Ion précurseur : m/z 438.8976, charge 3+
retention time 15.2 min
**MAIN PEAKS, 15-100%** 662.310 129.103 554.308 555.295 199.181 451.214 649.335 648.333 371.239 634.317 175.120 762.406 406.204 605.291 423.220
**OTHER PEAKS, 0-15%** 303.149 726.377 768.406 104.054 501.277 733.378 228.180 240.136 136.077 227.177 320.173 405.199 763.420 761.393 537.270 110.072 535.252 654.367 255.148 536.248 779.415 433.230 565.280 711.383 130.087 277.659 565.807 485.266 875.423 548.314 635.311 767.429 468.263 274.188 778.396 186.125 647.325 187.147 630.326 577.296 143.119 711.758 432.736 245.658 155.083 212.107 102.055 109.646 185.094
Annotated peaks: 175.120 (y1), 274.188 (y2), 371.239 (y3), 186.125 (y3(2+)), 554.308 (y5), 277.659 (y5(2+)), 767.429 (y8), 432.736 (y9(2+)), 320.173 (b2), 451.214 (b3), 605.291 (b5), 303.149 (b5(2+)), 662.310 (b6), 761.393 (b7), 875.423 (b8), 423.220 (a3), 577.296 (a5), 634.317 (a6), 433.230 (precursor-NH3(3+)), 104.054 (Imm-M), 136.077 (Imm-Y)
Shortlist: {"RYMPGGVNS[-18.0106]PVR": 0.90}
Chemical formula: C57H91N19O15S | Precursor mass error: +3.6 ppm | Intensity explained: 43% | Backbone bonds with an ion: 10 of 11 | Measured neutral mass: 1313.671 Da

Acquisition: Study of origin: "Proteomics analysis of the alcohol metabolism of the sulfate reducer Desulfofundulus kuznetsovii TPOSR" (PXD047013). Material from Desulfofundulus sp. TPOSR was analysed. Sample conditions: strain: TPOSR (DSM 110707); genome: GCF_011393055.1; material: cells; treatment: lactate (20 mM) as electron donor; time: mid-exponential phase. The peptides result from digestion with trypsin. Instrument: Orbitrap Exploris 480, HCD.